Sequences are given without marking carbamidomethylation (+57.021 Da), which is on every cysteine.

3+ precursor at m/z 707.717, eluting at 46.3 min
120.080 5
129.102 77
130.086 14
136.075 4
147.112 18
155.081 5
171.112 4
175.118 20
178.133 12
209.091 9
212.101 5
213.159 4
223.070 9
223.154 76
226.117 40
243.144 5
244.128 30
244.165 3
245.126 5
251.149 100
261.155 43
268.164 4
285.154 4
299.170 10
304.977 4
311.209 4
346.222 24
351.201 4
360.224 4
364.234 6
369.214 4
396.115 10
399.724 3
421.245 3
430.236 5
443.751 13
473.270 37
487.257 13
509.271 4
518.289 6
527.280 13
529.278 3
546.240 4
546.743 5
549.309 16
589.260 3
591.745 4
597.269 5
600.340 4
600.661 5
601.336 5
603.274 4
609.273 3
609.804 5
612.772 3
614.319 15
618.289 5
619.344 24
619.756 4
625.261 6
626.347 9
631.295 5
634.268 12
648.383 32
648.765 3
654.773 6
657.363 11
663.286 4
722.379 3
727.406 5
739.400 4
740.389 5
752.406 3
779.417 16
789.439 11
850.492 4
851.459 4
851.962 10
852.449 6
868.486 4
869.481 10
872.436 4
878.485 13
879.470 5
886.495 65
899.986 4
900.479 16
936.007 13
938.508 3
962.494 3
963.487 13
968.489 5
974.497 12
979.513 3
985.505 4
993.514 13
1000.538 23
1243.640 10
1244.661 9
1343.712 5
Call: HLIGQVMVDKNPGITSAVNK
Estimated confidence: confident, 99%
Molecular formula: C92H157N27O28S | Calculated monoisotopic mass: 2120.1412 Da | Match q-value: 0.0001 | Order not shown by the fragments: H1-L2, G4-Q5, G13-I14, S16-A17
Peaks accounted for: y1-H2O 129.10, y1-NH3 130.09, y1 147.11, int. PG 155.08, int. IG 171.11, int. NP 212.10, a2 223.15, y2-H2O 243.14, y2-NH3 244.13, b2 251.15, y2 261.16, int. PGI 268.16, int. GQV 285.15, int. IGQ 299.17, b3-H2O 346.22, y3 360.22, b3 364.23, int. PGIT 369.21, y9^2 443.75, y5 518.29, int. PGITSA 527.28, b5 549.31, y6-H2O 601.34, y6 619.34, b6 648.38, b7 779.42, y8 789.44, a8 850.49, y9-H2O 868.49, y9-NH3 869.48, b8 878.49, y17^2 879.47, y9 886.50, y18^2 936.01, b19-NH3^2 979.51, b9 993.51, y10 1000.54, y12 1243.64

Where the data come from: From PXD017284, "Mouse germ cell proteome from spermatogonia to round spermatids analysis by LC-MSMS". Sample from Mus musculus. Sample details: material: male germ cells; fraction: fraction 5. Proteins were subjected to digestion with trypsin. Instrument and fragmentation method: Q Exactive HF, HCD.